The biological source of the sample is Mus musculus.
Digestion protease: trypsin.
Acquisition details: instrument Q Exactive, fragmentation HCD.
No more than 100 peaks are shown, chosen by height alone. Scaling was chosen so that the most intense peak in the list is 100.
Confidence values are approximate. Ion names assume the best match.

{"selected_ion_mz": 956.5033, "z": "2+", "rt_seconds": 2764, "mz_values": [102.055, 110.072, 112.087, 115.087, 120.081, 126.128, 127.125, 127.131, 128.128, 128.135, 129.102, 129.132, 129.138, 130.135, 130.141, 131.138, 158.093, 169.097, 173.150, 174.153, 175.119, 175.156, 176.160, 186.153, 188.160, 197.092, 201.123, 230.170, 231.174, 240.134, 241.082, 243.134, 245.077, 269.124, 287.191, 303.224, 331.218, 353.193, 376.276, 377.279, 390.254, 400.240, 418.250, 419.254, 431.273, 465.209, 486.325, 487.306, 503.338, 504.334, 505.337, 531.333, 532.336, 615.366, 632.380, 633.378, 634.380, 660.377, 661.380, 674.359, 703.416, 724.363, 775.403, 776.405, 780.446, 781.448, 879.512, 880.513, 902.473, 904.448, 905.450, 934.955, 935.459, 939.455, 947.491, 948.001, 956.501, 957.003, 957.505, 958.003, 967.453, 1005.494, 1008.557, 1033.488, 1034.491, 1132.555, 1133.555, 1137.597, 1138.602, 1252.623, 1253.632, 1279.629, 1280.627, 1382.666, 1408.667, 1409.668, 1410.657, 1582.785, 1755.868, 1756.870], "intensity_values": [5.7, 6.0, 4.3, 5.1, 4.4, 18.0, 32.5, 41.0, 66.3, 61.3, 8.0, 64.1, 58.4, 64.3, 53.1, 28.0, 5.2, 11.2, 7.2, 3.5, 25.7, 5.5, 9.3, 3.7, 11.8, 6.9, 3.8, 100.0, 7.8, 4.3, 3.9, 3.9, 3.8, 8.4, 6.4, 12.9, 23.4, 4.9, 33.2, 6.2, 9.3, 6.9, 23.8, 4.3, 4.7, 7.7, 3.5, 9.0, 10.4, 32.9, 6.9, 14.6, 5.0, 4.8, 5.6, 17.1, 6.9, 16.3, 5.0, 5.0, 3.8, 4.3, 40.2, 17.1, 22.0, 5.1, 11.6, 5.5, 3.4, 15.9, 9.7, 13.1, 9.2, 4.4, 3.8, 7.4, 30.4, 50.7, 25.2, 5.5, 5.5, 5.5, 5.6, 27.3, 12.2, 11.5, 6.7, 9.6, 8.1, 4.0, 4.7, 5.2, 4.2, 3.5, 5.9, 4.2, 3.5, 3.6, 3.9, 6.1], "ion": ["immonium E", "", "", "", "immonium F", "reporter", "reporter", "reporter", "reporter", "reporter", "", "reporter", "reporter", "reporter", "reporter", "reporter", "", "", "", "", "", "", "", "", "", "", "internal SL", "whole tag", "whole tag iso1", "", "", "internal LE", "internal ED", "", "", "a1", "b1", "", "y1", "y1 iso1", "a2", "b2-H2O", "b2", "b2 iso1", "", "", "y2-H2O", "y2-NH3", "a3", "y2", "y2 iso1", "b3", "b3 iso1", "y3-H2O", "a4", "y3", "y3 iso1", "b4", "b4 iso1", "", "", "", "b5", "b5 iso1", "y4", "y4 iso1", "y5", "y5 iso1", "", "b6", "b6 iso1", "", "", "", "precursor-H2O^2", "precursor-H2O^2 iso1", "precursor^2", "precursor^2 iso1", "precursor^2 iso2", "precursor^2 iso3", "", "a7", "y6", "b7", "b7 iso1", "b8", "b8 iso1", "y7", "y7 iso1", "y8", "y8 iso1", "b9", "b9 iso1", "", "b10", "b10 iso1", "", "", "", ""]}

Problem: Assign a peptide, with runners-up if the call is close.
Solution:
- (tmt)-TSLEDEEVFEQK(tmt) - 99%

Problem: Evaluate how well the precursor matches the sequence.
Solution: Against the calculated m/z of 956.5012, the error is +2.2 ppm.